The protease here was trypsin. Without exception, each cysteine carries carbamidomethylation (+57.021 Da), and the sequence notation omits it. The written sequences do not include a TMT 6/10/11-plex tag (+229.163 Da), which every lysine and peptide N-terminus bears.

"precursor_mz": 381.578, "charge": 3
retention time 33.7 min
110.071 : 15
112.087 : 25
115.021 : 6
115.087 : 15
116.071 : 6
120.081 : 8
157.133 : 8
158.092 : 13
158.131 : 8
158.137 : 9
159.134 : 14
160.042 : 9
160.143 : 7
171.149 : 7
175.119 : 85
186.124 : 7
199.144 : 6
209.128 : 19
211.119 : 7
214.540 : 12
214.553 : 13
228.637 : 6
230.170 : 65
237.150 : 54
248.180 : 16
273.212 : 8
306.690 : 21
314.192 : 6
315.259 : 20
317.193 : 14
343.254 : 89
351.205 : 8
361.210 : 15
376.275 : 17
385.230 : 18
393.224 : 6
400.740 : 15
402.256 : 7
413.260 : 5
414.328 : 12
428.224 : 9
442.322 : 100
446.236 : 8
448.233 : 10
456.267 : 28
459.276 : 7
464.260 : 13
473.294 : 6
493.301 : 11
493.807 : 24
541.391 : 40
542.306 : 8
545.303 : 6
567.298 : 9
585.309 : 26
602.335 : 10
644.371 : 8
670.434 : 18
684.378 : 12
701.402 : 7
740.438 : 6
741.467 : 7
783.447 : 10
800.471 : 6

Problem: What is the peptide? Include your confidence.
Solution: IVVEAARR
How sure: high, 99%

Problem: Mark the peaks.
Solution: 112.087 [immonium R-NH3]; 158.092 [y1-NH3]; 171.149 [VV-CO internal]; 175.119 [y1]; 199.144 [VV internal]; 228.637 [y4-NH3^2]; 230.170 [tag ion]; 237.150 [y4^2]; 314.192 [y2-NH3]; 315.259 [a1]; 343.254 [b1]; 351.205 [y6^2]; 385.230 [y3-NH3]; 400.740 [y7^2]; 402.256 [y3]; 414.328 [a2]; 428.224 [EAAR internal]; 442.322 [b2]; 456.267 [y4-NH3]; 473.294 [y4]; 541.391 [b3]; 585.309 [y5-NH3]; 602.335 [y5]; 670.434 [b4]; 684.378 [y6-NH3]; 701.402 [y6]; 741.467 [b5]; 783.447 [y7-NH3]; 800.471 [y7]

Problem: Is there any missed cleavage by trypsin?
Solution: 1: after R7.

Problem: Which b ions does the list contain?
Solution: b1, b2, b3, b4 and b5.

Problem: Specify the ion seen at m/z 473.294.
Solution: That peak, m/z 473.294, is y4: the last 4 residues (AARR), charge 1+.